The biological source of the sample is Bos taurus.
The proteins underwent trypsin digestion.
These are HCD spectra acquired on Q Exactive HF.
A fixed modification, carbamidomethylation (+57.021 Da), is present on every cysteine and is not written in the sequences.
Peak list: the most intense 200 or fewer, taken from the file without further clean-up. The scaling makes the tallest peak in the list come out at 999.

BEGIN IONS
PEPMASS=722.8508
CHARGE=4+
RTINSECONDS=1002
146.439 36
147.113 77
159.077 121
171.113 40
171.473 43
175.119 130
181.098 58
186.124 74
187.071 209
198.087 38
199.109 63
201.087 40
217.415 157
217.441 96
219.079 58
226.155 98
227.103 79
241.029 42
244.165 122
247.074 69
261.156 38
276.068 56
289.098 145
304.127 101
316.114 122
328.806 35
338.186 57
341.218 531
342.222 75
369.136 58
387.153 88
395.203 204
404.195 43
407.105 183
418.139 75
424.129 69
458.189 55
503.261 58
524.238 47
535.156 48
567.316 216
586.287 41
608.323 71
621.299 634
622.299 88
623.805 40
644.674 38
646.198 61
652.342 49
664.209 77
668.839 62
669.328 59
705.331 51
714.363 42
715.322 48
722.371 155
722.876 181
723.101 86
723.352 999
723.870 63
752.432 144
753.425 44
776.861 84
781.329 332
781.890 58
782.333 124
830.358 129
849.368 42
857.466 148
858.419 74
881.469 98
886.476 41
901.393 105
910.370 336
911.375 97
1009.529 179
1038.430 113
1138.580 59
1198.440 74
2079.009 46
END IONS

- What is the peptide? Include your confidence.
  DAEAAKEDAPKAEPEPTEGAEGKPEPPK [99%]

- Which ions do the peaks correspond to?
  147.113 is y1+, 244.165 is y2+, 341.218 is y3+, 171.113 is y3++, 567.316 is y5+, 752.432 is y7+, 881.469 is y8+, 1009.529 is y10+, 1138.580 is y11+, 668.839 is y13++, 781.890 is y15++, 858.419 is y25+++, 187.071 is b2+, 316.114 is b3+, 387.153 is b4+, 458.189 is b5+, 586.287 is b6+, 715.322 is b7+, 830.358 is b8+, 901.393 is b9+, 776.861 is b15++, 226.155 is y2-H2O+, 369.136 is b4-H2O+, 159.077 is a2+, 342.222 is y3+ 13C
Looks chimeric with: MDCQECPEGYR (2+), giving 175.119 is y1+, 247.074 is b2+, 395.203 is y3+, 407.105 is b3+, 621.299 is y5+, 664.209 is b5+, 781.329 is y6+, 910.370 is y7+, 1038.430 is y8+